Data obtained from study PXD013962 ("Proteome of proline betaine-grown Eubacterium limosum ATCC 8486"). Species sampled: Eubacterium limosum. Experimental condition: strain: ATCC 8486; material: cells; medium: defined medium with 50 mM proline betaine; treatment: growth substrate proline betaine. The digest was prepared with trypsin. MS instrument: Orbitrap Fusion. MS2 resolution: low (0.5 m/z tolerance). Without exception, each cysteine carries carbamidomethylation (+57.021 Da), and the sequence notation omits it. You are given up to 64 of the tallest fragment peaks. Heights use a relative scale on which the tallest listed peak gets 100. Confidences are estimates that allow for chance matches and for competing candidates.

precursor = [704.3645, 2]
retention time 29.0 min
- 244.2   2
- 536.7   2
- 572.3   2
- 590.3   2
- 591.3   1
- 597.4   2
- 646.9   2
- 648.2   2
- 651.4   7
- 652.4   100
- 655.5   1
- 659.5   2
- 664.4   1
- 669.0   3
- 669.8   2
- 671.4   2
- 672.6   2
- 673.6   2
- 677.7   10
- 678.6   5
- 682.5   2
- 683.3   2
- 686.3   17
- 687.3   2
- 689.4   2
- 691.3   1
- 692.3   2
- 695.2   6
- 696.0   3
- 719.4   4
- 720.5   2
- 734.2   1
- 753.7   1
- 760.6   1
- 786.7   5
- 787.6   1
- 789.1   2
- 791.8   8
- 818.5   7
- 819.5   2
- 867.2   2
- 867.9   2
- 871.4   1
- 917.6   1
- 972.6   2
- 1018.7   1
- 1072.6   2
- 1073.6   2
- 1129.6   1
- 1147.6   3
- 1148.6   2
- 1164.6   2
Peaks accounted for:
y6: 719.4
y7 +V: 818.5
y10 +ETV: 1147.6
b5: 590.3
b6 +V: 689.4
y6 M+1: 720.5
y7 M+1: 819.5
Proposed peptides:
#1 LM[+15.9949]ETVVACDIIK [high, 90%]
Modified residues: oxidation on M2 | Error: -0.3 ppm | Explained intensity: 9% | Cleavages seen: 3 of 11 | From protein: Carbon monoxide dehydrogenase (acsE, A0A0U3EME7) | Location: 238-249 | Protein's organism: Eubacterium limosum | Neutral mass: 1406.714 Da | Residues the ladder does not order: L1-M2, E3-V5, A7-K12